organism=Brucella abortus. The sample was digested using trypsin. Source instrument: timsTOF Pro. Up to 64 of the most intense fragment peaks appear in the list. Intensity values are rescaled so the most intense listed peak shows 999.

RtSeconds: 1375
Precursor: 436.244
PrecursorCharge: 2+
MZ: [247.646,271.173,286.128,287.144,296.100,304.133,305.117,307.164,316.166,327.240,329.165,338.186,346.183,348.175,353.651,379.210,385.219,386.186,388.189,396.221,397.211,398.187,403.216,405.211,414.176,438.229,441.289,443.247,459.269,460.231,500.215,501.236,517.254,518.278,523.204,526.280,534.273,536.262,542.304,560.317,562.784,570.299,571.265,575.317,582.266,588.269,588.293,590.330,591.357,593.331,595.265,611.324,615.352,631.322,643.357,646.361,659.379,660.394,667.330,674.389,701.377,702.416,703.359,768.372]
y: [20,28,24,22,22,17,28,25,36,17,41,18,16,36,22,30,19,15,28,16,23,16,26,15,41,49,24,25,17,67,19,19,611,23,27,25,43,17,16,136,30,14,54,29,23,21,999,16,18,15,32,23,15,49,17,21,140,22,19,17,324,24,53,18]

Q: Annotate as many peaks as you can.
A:
mz,ion
403.22,y3+ +PMR
460.23,y4+ +G
517.25,y5+ +G
588.29,y6+ +A
701.38,y7+ +I
386.19,y3-NH3+
571.27,y6-NH3+

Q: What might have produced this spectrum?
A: GIIAGGPMR (almost certain)

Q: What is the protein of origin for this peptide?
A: Small ribosomal subunit protein uS5 (rpsE, Q57CS5), residues 114 to 122.